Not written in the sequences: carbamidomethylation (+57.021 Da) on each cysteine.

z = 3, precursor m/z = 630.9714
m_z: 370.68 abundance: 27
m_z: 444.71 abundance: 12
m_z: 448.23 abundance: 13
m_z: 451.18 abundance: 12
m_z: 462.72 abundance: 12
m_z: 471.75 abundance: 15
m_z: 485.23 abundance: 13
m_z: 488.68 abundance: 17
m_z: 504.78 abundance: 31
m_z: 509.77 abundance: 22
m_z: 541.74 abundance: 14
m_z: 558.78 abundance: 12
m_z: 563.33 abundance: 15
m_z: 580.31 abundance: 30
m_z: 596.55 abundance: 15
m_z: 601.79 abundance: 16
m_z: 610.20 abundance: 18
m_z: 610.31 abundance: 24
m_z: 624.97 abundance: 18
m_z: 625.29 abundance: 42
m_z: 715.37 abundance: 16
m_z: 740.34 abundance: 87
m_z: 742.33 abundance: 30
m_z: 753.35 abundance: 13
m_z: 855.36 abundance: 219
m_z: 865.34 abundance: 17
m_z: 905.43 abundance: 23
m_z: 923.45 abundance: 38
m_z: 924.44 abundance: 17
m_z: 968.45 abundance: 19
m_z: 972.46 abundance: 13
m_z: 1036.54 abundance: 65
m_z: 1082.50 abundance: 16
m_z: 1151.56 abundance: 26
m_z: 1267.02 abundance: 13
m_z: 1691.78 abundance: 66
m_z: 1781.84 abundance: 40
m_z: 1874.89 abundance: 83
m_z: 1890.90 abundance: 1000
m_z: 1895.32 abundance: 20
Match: TVK[hydroxyisobutyryl]HEQNIDCGGGYVK
Confidence in the match: about even
What each peak is: 580.31 y6, 740.34 y7, 370.68 y7²⁺, 855.36 y8, 968.45 y9, 1082.50 y10, 541.74 y10²⁺, 923.45 b7, 1036.54 b8, 1151.56 b9, 509.77 b8-H2O²⁺, 624.97 precursor-H2O³⁺, 625.29 precursor-NH3³⁺, 1890.90 precursor, 485.23 int. EQNI

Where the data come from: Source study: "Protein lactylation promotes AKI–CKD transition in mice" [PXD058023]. Derived from Mus musculus. Digested with trypsin. Instrument of acquisition: timsTOF Pro. Note that fragments of known charge are reported as if singly charged.